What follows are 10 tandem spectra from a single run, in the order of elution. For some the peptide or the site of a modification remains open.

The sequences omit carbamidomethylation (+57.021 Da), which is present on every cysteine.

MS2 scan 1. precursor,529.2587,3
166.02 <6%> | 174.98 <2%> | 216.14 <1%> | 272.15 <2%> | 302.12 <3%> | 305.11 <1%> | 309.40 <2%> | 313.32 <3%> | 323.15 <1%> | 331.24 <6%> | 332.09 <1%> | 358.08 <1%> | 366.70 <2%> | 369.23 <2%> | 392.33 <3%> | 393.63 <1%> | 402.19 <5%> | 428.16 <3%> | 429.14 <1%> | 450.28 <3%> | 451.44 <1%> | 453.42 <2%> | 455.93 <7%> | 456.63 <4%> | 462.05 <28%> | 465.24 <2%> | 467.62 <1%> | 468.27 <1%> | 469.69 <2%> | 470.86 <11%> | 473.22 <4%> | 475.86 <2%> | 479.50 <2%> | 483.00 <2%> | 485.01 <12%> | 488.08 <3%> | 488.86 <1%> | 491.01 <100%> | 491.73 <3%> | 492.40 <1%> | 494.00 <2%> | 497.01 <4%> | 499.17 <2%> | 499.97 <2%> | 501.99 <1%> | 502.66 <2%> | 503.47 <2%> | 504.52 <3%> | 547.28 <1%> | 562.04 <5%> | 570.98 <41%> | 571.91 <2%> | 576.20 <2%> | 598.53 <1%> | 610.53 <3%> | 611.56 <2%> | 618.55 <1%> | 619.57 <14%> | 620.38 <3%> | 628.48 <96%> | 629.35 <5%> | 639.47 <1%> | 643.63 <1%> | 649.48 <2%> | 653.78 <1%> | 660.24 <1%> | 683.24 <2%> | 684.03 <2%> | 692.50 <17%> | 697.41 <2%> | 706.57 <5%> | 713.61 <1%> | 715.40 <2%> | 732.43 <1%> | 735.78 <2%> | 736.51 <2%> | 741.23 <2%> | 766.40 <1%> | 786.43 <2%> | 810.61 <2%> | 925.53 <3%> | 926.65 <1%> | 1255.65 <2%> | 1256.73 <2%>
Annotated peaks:
y6++	366.70
b7++	392.33
y7++	402.19
y12+++ or y8-H2O++	462.05
y8++	470.86
b9++	485.01
y13+++	491.01
y10++ or b11++	570.98
b12-H2O++ or y11-H2O++	619.57
y11++ or b12++	628.48
y12++	692.50
b13++	706.57
Match: DSKDSLHANTAN(+0.98)RR (confidence 0.90); DSKDSLHAN(+0.98)TANRR (confidence 0.05)
Too few site-determining ions to place the modification firmly.
Mods: deamidation on N12 | Elemental formula: C62H104N24O25 | Error: -3.9 ppm | Bond coverage: 7 of 13 | Stretches of unproven order: K3-L6, T10-R13

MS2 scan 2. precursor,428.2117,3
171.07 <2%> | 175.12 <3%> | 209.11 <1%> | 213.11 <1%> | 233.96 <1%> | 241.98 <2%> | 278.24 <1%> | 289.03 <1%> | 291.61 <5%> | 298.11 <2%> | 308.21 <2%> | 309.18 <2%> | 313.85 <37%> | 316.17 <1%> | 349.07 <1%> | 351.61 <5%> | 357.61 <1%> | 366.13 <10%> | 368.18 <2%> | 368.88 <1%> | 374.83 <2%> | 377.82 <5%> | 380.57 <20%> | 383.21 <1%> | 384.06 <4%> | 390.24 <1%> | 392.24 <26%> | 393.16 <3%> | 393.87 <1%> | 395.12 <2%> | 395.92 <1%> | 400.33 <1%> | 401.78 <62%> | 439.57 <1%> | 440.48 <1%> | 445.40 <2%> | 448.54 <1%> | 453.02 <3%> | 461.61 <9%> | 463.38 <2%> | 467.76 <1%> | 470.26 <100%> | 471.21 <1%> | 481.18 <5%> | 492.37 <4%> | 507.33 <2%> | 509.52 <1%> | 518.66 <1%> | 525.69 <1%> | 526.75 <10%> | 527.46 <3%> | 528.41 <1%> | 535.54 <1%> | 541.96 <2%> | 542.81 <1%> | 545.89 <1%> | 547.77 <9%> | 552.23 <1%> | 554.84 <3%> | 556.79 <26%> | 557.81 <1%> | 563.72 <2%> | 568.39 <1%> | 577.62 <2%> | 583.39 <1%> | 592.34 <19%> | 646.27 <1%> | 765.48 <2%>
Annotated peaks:
y1	175.12
y8+++	313.85
y9+++	351.61
y6++	366.13
y7++	401.78
y8-H2O++ or y8-NH3++	461.61
y8++	470.26
b4	481.18
y9++	526.75
b10++	554.84
Match: DS(+27.99)LHANTANRR (confidence 0.45); (+27.99)-DSLHANTANRR (confidence 0.40)
Too few site-determining ions to place the modification firmly.

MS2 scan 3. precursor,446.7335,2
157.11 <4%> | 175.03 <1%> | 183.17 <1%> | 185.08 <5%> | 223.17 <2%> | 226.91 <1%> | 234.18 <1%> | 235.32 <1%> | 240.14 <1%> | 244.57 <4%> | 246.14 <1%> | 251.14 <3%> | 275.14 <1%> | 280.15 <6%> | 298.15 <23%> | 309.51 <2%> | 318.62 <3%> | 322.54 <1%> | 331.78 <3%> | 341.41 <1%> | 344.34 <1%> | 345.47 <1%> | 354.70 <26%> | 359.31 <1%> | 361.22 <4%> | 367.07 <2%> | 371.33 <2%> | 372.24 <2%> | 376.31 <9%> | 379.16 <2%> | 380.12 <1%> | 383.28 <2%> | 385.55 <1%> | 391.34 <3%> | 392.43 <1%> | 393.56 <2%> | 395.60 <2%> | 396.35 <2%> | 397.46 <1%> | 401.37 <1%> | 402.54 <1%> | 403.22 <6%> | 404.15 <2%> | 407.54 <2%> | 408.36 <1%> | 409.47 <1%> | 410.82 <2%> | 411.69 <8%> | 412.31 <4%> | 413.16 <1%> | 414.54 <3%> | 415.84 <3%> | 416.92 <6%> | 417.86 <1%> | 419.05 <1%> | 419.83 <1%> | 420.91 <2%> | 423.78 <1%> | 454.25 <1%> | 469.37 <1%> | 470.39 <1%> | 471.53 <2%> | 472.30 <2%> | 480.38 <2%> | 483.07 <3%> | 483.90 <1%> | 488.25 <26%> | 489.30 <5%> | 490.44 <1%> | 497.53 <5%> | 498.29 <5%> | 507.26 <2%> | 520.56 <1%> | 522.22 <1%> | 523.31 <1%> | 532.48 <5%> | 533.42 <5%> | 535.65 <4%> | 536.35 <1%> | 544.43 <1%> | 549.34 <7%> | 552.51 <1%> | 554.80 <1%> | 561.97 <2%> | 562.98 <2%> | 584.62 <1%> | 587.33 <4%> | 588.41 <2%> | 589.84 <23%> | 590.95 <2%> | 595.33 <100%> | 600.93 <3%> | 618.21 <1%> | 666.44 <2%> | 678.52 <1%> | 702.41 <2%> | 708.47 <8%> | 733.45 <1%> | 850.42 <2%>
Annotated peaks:
b2	185.08
b3-H2O	280.15
b3 or y5++	298.15
y6++	354.70
y7++	403.22
y5	595.33
y6	708.47
Match: SPLPS(+27.99)HAR (confidence 0.90)
Mods: formylation on S5 | Elemental formula: C38H61N13O12 | Error: -4.3 ppm | Bond coverage: 3 of 7 | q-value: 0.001 | Stretches of unproven order: P4-R8

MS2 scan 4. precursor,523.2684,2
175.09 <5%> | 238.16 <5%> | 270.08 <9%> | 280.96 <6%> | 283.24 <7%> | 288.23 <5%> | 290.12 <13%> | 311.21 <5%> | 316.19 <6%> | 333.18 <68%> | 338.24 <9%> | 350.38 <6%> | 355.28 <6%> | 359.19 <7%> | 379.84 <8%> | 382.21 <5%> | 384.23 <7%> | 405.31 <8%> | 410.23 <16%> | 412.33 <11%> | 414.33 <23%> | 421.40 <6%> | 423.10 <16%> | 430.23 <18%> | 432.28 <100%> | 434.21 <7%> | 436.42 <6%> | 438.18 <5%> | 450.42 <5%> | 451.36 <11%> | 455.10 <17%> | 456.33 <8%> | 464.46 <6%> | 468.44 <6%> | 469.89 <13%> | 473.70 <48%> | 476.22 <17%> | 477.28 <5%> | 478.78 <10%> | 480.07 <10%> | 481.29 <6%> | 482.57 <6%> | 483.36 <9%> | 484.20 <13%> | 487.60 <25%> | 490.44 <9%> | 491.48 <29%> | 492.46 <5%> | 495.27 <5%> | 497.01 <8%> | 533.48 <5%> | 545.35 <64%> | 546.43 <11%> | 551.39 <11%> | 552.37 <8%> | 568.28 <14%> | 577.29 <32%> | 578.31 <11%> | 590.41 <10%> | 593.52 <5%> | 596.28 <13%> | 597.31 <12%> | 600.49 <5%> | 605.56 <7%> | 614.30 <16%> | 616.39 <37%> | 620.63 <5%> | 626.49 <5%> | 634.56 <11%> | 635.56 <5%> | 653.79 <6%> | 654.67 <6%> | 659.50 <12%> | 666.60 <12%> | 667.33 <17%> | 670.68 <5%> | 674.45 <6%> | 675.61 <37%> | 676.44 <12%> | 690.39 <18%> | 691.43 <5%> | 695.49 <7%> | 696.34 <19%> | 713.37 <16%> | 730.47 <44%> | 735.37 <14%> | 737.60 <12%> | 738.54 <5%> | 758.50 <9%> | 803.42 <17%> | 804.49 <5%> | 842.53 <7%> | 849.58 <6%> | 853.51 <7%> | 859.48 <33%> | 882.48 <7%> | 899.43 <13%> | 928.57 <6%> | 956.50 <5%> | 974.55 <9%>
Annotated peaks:
a3	288.23
y2	333.18
y3-H2O	414.33
b4 or y7++	430.23
y3	432.28
b5-NH3	484.20
y4	545.35
y4 isotope	546.43
b6-H2O	596.28
b6	614.30
y5	616.39
b7-NH3	696.34
b7	713.37
y6	730.47
y7-NH3	842.53
y7	859.48
b8-NH3	882.48
b8	899.43
y8-H2O	956.50
y8	974.55
Match: AS(+27.99)ENAIVWK (confidence 0.80); (+27.99)-ASENAIVWK (confidence 0.10)
Too few site-determining ions to place the modification firmly.

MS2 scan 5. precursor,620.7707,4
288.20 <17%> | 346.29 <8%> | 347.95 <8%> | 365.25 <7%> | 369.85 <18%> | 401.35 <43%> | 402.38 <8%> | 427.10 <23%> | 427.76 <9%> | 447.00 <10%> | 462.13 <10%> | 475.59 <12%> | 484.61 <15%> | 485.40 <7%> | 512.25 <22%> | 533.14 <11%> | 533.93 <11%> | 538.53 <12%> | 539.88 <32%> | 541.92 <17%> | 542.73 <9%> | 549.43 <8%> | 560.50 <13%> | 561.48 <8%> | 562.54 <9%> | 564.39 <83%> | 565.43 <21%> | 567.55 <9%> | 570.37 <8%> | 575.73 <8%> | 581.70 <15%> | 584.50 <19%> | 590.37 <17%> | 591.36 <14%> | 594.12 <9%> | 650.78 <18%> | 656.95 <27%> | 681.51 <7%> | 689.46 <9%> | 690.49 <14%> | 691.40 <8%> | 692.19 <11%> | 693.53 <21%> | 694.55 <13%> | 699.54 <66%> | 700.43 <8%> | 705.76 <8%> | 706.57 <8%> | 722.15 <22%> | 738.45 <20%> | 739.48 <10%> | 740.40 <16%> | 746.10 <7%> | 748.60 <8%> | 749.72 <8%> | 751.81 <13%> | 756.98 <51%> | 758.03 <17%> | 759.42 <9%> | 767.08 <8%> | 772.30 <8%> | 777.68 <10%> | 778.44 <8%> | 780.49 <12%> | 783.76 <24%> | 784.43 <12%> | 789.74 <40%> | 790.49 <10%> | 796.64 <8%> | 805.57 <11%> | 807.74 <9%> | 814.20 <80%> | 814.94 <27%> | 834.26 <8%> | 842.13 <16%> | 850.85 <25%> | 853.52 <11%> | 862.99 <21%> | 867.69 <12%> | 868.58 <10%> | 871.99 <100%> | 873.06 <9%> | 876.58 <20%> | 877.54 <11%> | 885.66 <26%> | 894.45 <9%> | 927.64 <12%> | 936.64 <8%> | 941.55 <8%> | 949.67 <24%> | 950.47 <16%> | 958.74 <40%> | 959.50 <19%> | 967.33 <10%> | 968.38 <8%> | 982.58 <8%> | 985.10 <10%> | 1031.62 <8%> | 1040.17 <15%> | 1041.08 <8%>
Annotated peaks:
y2	288.20
b3	365.25
b6++	369.85
y3	401.35
y3 isotope	402.38
b4	512.25
y4	564.39
y4 isotope	565.43
b11++	681.51
y5	693.53
y11++	699.54
b6	738.45
b6 isotope	739.48
y12++	756.98
y6	780.49
y19+++	789.74
y13++	814.20
b14++	850.85
b7	853.52
y14++	871.99
b15++	894.45
y15++	936.64
b16++	958.74
y8	982.58
y16++	985.10
b17-H2O++	1031.62
Match: INHFPEDN(+0.98)DYDHDSSEYLLR (confidence 0.95)
Mods: deamidation on N8 | Elemental formula: C108H150N28O40 | Error: -1.1 ppm | Bond coverage: 15 of 19 | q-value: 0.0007 | Stretches of unproven order: N2-H3, Y10-D11, D13-S14, L19-R20

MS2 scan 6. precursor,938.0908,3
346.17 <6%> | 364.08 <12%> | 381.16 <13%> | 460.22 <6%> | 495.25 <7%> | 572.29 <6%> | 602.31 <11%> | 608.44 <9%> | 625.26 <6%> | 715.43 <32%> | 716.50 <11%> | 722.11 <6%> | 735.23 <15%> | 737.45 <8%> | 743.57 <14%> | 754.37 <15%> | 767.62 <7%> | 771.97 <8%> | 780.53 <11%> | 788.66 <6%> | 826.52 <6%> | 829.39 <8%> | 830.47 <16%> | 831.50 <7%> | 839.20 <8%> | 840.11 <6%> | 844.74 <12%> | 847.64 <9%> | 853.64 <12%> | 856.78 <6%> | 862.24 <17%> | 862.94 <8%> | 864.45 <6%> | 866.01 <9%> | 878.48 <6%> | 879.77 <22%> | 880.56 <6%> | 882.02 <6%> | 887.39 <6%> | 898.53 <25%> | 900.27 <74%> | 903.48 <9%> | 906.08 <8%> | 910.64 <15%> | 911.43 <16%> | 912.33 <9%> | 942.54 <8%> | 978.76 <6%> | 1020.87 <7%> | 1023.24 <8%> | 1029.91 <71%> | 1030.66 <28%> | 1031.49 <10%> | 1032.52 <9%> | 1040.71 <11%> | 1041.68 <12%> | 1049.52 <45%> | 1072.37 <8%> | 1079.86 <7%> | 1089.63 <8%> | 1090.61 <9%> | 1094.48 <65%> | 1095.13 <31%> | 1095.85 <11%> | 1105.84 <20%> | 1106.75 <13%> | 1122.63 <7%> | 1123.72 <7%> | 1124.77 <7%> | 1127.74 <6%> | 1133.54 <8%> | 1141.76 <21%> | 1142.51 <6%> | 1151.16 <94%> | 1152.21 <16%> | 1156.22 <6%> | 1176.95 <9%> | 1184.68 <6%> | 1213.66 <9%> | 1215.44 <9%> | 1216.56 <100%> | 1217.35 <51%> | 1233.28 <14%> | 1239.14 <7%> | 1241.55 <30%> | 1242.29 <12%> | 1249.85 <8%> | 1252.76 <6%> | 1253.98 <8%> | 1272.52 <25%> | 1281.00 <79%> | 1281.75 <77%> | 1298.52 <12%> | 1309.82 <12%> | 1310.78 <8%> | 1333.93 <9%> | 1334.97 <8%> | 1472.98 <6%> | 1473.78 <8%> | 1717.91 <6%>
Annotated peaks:
b3-NH3	364.08
b3	381.16
y4	460.22
b4-NH3	495.25
y6	602.31
b5	625.26
y7	715.43
y7 isotope	716.50
b12-H2O++	743.57
b6	754.37
b13-H2O++	771.97
y8	830.47
y8 isotope	831.50
b14-H2O++	853.64
b14++	862.24
b22+++	866.01
y15++	879.77
y23+++	900.27
y9-H2O	911.43
y9-H2O isotope	912.33
b15++	942.54
y18++	1029.91
b17++	1049.52
y10	1089.63
y19++	1094.48
b18++	1105.84
b19++	1141.76
y20++	1151.16
b20++	1176.95
y21++	1216.56
b21++	1241.55
y11	1252.76
y22++	1281.00
b22++	1298.52
y12	1309.82
y12 isotope	1310.78
b23++	1333.93
Match: NHEMLEGN(+0.98)ERYEGYCVDLAAEIAK (confidence 0.75)

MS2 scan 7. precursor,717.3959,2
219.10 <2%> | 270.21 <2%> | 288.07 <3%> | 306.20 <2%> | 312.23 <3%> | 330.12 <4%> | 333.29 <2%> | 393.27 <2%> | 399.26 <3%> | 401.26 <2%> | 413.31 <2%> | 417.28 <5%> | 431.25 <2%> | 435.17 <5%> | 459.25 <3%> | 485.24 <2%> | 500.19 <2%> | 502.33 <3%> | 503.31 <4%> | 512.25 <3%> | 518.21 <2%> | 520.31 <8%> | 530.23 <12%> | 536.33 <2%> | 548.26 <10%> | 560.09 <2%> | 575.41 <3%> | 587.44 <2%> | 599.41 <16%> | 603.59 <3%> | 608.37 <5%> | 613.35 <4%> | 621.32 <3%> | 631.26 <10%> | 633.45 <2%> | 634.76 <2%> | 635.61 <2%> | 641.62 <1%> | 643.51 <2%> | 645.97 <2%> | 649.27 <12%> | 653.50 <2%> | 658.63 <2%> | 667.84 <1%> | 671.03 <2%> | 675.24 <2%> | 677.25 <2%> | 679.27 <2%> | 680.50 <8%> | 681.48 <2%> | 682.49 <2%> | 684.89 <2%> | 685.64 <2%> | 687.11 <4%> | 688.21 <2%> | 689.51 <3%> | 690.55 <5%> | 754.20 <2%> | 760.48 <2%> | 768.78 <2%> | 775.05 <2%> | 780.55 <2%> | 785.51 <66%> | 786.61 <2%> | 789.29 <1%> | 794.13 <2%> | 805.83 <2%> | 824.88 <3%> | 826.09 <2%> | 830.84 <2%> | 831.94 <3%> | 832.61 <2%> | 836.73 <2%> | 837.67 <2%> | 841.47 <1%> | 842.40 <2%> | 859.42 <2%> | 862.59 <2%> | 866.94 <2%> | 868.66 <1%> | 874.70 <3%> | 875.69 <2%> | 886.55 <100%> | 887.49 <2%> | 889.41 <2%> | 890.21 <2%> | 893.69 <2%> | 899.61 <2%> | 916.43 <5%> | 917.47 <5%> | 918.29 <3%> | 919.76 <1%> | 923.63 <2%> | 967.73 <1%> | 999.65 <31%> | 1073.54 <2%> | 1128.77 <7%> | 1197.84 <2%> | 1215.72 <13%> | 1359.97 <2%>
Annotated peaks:
b3-H2O	288.07
b4-H2O	417.28
b4	435.17
a5	520.31
b5-H2O	530.23
b5	548.26
y5	575.41
y11-H2O++	599.41
y11++	608.37
a6	621.32
b6-H2O	631.26
b6	649.27
y7	785.51
y7 isotope	786.61
y8	886.55
y8 isotope	887.49
y9	999.65
y10	1128.77
y11	1215.72
Match: FASEITPITIS(+27.99)VK (confidence 0.65); FASEITPIT(+27.99)ISVK (confidence 0.20)
Too few site-determining ions to place the modification firmly.
Protein's organism: Mus musculus

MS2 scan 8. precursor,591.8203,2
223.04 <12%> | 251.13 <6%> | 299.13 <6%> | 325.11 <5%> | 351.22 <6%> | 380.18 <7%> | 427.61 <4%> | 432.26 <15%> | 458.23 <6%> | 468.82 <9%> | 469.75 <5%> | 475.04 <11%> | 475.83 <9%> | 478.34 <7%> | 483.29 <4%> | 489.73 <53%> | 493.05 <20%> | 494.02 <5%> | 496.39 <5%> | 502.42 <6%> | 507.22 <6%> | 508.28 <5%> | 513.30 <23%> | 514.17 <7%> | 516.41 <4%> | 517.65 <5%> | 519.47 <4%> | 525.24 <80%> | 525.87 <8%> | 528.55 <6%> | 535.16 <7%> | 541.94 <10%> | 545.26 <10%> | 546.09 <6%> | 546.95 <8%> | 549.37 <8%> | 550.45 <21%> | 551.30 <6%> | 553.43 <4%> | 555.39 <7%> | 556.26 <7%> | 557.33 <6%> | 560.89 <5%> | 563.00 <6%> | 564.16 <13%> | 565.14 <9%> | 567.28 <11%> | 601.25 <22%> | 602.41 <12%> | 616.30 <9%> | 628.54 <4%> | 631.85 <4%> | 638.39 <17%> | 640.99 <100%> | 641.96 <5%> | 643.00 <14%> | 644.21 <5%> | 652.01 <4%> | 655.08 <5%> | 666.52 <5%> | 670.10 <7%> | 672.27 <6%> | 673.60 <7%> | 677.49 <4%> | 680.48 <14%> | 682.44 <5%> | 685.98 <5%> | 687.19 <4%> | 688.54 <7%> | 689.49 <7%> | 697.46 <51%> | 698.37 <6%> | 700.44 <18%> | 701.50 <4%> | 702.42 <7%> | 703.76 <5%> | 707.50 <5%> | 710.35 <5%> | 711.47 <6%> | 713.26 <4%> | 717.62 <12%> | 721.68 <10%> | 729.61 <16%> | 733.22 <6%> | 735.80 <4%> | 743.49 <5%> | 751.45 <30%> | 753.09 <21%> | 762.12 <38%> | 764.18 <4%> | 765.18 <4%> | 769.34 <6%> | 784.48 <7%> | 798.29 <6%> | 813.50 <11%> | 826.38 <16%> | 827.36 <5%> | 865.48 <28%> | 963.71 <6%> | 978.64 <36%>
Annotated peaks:
y4	432.26
b5-H2O	478.34
b5	496.39
y5	545.26
b6-H2O	549.37
b6	567.28
y6	616.30
b7	638.39
b8	751.45
y8-H2O	784.48
b9	865.48
b10	978.64
Match: LLGPDAAINLAD (confidence 0.90)
Mods: none | Elemental formula: C52H87N13O18 | Error: -2.7 ppm | Bond coverage: 6 of 11 | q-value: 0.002 | Stretches of unproven order: L1-D5, A11-D12

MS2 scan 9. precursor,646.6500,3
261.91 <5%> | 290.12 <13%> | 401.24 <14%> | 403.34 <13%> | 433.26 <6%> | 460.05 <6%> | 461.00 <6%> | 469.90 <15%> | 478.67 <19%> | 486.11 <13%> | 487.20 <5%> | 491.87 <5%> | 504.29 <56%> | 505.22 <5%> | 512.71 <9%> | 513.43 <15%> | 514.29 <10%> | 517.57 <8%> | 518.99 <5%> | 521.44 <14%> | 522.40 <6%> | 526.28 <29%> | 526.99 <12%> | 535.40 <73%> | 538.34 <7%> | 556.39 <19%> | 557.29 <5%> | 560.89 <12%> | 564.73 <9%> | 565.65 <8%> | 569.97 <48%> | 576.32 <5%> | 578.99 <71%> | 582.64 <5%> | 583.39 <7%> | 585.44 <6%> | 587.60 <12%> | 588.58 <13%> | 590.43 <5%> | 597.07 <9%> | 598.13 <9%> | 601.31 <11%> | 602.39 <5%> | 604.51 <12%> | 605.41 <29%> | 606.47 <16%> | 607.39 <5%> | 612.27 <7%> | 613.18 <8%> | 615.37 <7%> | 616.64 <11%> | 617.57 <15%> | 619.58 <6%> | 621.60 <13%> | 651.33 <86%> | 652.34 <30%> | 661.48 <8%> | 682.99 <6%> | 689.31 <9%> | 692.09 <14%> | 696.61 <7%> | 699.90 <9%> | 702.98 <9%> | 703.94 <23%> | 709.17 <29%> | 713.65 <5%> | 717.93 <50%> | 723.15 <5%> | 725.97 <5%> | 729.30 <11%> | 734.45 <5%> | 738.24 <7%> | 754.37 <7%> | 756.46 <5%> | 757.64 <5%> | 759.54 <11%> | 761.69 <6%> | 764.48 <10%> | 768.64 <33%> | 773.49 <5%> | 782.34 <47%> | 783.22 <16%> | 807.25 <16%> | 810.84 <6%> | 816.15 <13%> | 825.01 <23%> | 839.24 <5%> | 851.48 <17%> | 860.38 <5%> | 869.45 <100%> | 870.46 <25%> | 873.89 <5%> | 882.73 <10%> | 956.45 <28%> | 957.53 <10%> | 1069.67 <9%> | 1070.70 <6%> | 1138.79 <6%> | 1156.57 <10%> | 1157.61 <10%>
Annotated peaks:
y2	290.12
y3	403.34
b9-H2O++	469.90
b9++	478.67
y8++	491.87
y4	504.29
y4 isotope	505.22
b10-H2O++	526.28
b10++	535.40
b5-H2O	538.34
b5	556.39
b5 isotope	557.29
b11-H2O++	569.97
b11++	578.99
y5	651.33
y5 isotope	652.34
y12++	692.09
b13++	717.93
b14-H2O++	759.54
b14++	768.64
y6	782.34
y6 isotope	783.22
b15-H2O++	816.15
b15++	825.01
y7	869.45
y7 isotope	870.46
b16++	882.73
b9	956.45
b9 isotope	957.53
b10	1069.67
b10 isotope	1070.70
b11	1156.57
Match: GFHTIPSTDISMFTLS(+27.99)R (confidence 0.90)
Mods: formylation on S16 | Elemental formula: C86H132N22O27S | Error: -3.7 ppm | Bond coverage: 9 of 16 | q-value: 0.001 | Protein's organism: Mus musculus | Stretches of unproven order: G1-I5, P6-D9

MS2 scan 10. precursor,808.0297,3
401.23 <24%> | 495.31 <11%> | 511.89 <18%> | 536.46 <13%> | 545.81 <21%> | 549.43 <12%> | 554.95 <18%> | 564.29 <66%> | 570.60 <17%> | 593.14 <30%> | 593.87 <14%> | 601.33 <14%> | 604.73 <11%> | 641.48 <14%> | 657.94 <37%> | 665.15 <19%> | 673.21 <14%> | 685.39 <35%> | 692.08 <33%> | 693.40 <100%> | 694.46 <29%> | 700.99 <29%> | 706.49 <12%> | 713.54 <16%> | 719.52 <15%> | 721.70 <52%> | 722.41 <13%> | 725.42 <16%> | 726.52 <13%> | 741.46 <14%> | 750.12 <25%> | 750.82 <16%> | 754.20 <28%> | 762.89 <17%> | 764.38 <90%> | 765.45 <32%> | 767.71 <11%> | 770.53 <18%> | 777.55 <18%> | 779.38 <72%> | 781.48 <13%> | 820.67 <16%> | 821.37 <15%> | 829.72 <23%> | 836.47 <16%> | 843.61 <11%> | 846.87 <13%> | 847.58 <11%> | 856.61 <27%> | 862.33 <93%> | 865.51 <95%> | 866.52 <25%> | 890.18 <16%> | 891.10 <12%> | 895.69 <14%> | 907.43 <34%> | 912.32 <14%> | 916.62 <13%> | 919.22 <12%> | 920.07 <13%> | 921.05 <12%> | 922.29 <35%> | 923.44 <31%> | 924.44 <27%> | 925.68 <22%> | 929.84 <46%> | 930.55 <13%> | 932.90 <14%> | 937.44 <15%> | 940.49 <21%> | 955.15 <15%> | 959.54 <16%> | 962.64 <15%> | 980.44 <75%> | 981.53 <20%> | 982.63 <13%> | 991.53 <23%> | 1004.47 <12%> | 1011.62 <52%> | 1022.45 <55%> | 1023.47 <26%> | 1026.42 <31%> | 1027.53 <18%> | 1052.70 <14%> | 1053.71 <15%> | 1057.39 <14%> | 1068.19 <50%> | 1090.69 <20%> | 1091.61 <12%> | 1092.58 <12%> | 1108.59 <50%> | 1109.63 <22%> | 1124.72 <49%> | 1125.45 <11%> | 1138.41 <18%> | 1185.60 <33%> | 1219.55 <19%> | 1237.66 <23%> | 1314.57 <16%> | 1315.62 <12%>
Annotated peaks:
y3	401.23
b4-H2O	495.31
b9++	511.89
y4	564.29
b10++	593.14
b11++	657.94
y5	693.40
y5 isotope	694.46
y11++	700.99
b12++	721.70
y6	764.38
y6 isotope	765.45
b13++	779.38
b7	836.47
y7	865.51
y7 isotope	866.52
b8	907.43
b16++	929.84
y8	980.44
y8 isotope	981.53
b9-H2O	1004.47
b17++	1011.62
b9	1022.45
b9 isotope	1023.47
b18++	1068.19
y9	1108.59
y9 isotope	1109.63
b19++	1124.72
b10	1185.60
y10	1237.66
b11	1314.57
b11 isotope	1315.62
Match: IDHFPED(-18.01)ADYEQDTAEYLLR (confidence 0.45); ID(-18.01)HFPEDADYEQDTAEYLLR (confidence 0.25); IDHFPE(-18.01)DADYEQDTAEYLLR (confidence 0.10); IDHFPEDAD(-18.01)YEQDTAEYLLR (confidence 0.10)
Too few site-determining ions to place the modification firmly.
Protein's organism: Mus musculus

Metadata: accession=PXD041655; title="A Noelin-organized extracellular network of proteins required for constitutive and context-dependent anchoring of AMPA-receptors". Organisms in this study: Mus musculus and Rattus norvegicus. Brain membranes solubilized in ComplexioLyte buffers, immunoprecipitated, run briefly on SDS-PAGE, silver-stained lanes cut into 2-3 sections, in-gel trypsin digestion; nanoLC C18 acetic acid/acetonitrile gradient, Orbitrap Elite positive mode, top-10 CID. Conditions of this sample: method: Orbitrap Elite, nanoLC-MS/MS, CID top-10, positive; genotype: wild type; treatment: affinity purification with anti-GluA1-4 antibody mix. Digested with trypsin. Precursor fragmentation: CID. Fragments were measured at unit resolution, so match them within 0.5 m/z.